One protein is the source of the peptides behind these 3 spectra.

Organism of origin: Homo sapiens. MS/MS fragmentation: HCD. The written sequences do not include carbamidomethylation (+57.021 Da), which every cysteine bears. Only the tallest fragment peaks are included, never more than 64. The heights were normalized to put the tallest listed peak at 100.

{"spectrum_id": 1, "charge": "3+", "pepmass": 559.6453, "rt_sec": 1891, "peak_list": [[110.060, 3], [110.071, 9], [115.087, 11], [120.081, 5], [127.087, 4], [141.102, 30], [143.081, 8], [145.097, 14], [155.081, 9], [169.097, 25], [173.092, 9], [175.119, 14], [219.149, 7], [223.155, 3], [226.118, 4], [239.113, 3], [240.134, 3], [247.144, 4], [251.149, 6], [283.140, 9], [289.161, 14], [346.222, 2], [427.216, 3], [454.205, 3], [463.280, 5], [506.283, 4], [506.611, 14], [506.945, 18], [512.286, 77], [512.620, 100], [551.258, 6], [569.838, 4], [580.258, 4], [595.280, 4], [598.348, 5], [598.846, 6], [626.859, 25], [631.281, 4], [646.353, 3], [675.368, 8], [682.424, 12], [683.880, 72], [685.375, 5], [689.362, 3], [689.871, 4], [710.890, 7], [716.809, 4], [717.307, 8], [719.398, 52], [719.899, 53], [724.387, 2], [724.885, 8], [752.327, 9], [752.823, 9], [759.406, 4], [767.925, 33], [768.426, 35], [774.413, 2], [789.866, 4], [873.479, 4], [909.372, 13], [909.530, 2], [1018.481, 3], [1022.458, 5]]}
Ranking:
  AAPANGGNVSRPPVTLR | 0.99
Peak labels: a2 115.087; b2 143.081; y1 175.119; b3 240.134; int. PAN 283.140; y8++ 463.280; y15+++ 512.286; y15+++ M+1 512.620; y10++ 569.838; y11++ 598.348; y11++ M+1 598.846; y12++ 626.859; y13-NH3++ 675.368; y6 682.424; y13++ 683.880; y14-NH3++ 710.890; y14++ 719.398; y14++ M+1 719.899; y15-NH3++ 759.406; y15++ 767.925; y15++ M+1 768.426

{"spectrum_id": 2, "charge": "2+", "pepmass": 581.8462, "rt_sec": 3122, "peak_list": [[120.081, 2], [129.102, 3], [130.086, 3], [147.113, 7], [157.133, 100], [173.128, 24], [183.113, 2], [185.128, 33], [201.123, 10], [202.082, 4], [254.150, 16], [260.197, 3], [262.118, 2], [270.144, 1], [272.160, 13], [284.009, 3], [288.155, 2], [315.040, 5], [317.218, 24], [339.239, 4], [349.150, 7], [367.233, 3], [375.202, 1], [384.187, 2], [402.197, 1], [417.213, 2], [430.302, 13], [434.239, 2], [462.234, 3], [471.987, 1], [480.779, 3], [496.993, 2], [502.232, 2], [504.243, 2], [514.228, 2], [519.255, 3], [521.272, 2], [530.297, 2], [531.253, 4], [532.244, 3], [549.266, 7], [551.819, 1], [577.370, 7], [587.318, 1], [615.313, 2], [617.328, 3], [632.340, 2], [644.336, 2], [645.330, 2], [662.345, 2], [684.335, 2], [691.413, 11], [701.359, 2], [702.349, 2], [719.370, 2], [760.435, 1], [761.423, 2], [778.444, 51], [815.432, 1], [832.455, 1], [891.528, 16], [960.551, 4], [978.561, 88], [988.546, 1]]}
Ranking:
  AISLSNFIGLK | 0.99
Peak labels: Imm-F 120.081; y1-H2O 129.102; y1-NH3 130.086; y1 147.113; a2 157.133; int. IS-CO 173.128; int. IS-H2O 183.113; b2 185.128; int. IS 201.123; int. SN 202.082; b3-H2O 254.150; y2 260.197; int. NF 262.118; int. SLS-H2O 270.144; b3 272.160; int. SLS 288.155; y3 317.218; int. SNF 349.150; b4-H2O 367.233; int. NFI 375.202; int. SLSN 402.197; y4 430.302; int. LSNF 462.234; y9-H2O++ 480.779; y5 577.370; y6 691.413; y7-H2O 760.435; y7-NH3 761.423; y7 778.444; y8 891.528; y9-H2O 960.551; y9 978.561

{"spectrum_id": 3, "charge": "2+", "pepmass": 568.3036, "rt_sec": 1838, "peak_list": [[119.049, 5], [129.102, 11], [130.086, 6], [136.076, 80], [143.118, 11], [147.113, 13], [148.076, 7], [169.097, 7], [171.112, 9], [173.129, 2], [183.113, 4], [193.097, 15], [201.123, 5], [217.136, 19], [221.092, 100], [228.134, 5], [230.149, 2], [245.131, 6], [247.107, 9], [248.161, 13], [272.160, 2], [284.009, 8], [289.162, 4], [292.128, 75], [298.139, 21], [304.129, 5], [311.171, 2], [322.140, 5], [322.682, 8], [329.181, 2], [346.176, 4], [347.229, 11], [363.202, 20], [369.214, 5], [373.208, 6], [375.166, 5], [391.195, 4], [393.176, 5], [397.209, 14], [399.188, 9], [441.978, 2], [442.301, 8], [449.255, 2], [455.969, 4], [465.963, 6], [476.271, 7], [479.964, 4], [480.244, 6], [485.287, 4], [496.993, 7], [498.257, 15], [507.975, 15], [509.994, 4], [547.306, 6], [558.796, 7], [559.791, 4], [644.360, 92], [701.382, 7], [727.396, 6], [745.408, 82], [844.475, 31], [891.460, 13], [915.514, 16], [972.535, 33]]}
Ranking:
  YGAVTPAEVTK | 0.99
Peak labels: y1-H2O 129.102; y1-NH3 130.086; Imm-Y 136.076; int. AV-CO 143.118; y1 147.113; int. PA 169.097; int. AV 171.112; int. VT-CO 173.129; int. VT-H2O 183.113; a2 193.097; int. VT 201.123; b2 221.092; int. GAV 228.134; y2-H2O 230.149; y2 248.161; int. AVT 272.160; b3 292.128; int. PAE 298.139; y6++ 322.682; int. GAVT 329.181; y3 347.229; a4 363.202; int. AVTP 369.214; y7++ 373.208; b4 391.195; int. PAEV 397.209; int. TPAE 399.188; y9-H2O++ 449.255; y4 476.271; int. PAEVT 498.257; y5 547.306; precursor-NH3++ 559.791; y6 644.360; y7-H2O 727.396; y7 745.408; y8 844.475; y9 915.514; y10 972.535

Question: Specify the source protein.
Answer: Poly(rC)-binding protein 4 (PCBP4, P57723).

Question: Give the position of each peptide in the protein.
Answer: AAPANGGNVSRPPVTLR (89-105), YGAVTPAEVTK (205-215), AISLSNFIGLK (351-361).

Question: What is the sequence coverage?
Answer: 39/403 residues (10%).